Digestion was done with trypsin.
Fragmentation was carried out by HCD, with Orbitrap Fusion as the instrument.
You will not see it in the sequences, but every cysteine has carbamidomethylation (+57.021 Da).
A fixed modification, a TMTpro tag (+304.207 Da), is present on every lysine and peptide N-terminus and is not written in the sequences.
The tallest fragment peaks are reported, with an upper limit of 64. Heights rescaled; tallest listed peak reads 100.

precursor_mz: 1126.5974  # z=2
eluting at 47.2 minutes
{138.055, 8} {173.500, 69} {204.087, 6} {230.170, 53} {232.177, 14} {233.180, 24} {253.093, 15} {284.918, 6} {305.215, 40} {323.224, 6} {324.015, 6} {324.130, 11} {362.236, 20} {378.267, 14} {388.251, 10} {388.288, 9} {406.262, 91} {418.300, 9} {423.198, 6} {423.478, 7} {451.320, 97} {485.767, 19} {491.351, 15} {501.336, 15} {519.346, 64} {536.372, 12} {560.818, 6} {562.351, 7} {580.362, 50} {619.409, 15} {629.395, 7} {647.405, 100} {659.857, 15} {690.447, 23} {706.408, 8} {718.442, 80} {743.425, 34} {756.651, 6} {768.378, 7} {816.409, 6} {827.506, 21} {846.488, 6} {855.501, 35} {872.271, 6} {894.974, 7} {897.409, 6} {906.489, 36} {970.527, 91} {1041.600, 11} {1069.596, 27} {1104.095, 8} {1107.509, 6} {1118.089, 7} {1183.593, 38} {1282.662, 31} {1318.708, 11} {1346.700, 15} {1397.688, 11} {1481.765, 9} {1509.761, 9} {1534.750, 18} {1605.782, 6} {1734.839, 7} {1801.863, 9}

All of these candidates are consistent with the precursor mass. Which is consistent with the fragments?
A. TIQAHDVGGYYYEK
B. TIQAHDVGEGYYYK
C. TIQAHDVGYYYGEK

Which one? A, TIQAHDVGGYYYEK.

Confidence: very strong, 99%
Interpreted peaks:
internal HD	253.093
intact tag	305.215
internal AHD	324.130
a1	378.267
b1	406.262
internal AHDV	423.198
y1	451.320
a2	491.351
b2-H2O	501.336
b2	519.346
y2-H2O	562.351
y2	580.362
a3	619.409
b3-H2O	629.395
b3	647.405
a4	690.447
b4	718.442
y3	743.425
a5	827.506
b5	855.501
y4	906.489
b6	970.527
a7	1041.600
b7	1069.596
precursor-NH3²⁺	1118.089
y7	1183.593
y8	1282.662
a10	1318.708
b10	1346.700
y9	1397.688
a11	1481.765
b11	1509.761
y10	1534.750
y11	1605.782
b13	1801.863